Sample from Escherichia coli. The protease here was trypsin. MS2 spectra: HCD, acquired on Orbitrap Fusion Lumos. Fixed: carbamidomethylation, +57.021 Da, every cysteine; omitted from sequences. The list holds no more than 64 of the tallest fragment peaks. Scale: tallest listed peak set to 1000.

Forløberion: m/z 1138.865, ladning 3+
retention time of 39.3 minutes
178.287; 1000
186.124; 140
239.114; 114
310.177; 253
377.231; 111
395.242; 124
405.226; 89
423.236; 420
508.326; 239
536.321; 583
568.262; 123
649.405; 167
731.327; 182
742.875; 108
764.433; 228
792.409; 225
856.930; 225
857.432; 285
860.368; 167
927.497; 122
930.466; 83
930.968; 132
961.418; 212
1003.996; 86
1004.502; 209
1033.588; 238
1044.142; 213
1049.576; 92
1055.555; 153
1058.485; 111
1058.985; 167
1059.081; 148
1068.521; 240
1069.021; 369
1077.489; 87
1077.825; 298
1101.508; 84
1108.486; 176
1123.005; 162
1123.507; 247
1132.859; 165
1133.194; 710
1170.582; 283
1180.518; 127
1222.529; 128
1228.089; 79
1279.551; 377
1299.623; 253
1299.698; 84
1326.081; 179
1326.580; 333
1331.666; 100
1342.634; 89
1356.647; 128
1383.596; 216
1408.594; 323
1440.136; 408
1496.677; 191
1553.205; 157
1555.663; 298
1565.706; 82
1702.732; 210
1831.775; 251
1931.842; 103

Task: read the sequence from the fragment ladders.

The precursor at m/z 1138.865, charge 3+, has a neutral mass of 3413.573 Da.

Series: y; read from: C-terminus; start: water plus a proton (19.018):
y2 310.177: +291.159 = maybe K + Y; order not shown
y4 568.262: +258.085 = a mass that would fit E + E
y5 731.327: +163.065 = Y
y6 860.368: +129.041 = E
y7 961.418: +101.050 = T
y8 1108.486: +147.068 = F
y9 1222.529: +114.043 = N
y10 1279.551: +57.022 = G
y11 1408.594: +129.043 = E
y12 1555.663: +147.069 = F
y13 1702.732: +147.069 = F
y14 1831.775: +129.043 = E
The last y ion falls 1582.81 short of MH+, which corresponds to an unread stretch

b series, reading in from the N-terminus, initial value a proton (1.007):
b 423.236: +422.229 = an unread stretch
b 536.321: +113.085 = L/I
b 649.405: +113.084 = L/I
b 764.433: +115.028 = D
b 927.497: +163.064 = Y
b 1055.555: +128.058 = Q
b 1170.582: +115.027 = D
b 1299.623: +129.041 = E
b 1356.647: +57.024 = G

Given the precursor mass, the b ion at 1356.647 and the y ion at 1831.775 break bonds that are 227.17 apart: maybe K + V; order not shown

Result: (422.229 Da)LLDYQDEG(227.17 Da)EFFEGNFTEY(258.085 Da)(291.159 Da), incomplete where a mass is shown. I and L are not distinguished.

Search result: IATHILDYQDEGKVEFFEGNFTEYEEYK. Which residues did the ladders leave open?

422.229 Da is IATH, whose residues add up to 422.228.
227.17 Da is KV, whose residues add up to 227.163.
258.085 Da is EE, whose residues add up to 258.085.
291.159 Da is YK, whose residues add up to 291.158.
The whole peptide comes to 3413.562 Da, against 3413.573 measured.

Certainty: secure
Ions assigned: [(186.124, "internal-GK"), (239.114, "internal-TH"), (310.177, "y(2)+"), (395.242, "a(4)+"), (405.226, "b(4)-H2O+"), (423.236, "b(4)+"), (508.326, "a(5)+"), (536.321, "b(5)+"), (568.262, "y(4)+"), (649.405, "b(6)+"), (731.327, "y(5)+"), (742.875, "b(13)++"), (764.433, "b(7)+"), (792.409, "b(14)++"), (856.930, "b(15)++"), (857.432, "b(15)++ isotope"), (860.368, "y(6)+"), (927.497, "b(8)+"), (930.466, "b(16)++"), (930.968, "b(16)++ isotope"), (961.418, "y(7)+"), (1003.996, "b(17)++"), (1055.555, "b(9)+"), (1058.485, "y(17)++"), (1058.985, "y(17)++ isotope"), (1068.521, "b(18)++"), (1069.021, "b(18)++ isotope"), (1077.489, "y(26)+++"), (1077.825, "y(26)+++ isotope"), (1108.486, "y(8)+"), (1123.005, "y(18)++"), (1123.507, "y(18)++ isotope"), (1132.859, "p-H2O+++"), (1133.194, "p-NH3+++"), (1170.582, "b(10)+"), (1180.518, "y(19)++"), (1222.529, "y(9)+"), (1279.551, "y(10)+"), (1299.623, "b(11)+"), (1326.081, "y(21)++"), (1326.580, "y(21)++ isotope"), (1342.634, "b(23)++"), (1356.647, "b(12)+"), (1383.596, "y(22)++"), (1408.594, "y(11)+"), (1440.136, "y(23)++"), (1496.677, "y(24)++"), (1553.205, "b(26)++"), (1555.663, "y(12)+"), (1702.732, "y(13)+"), (1831.775, "y(14)+")]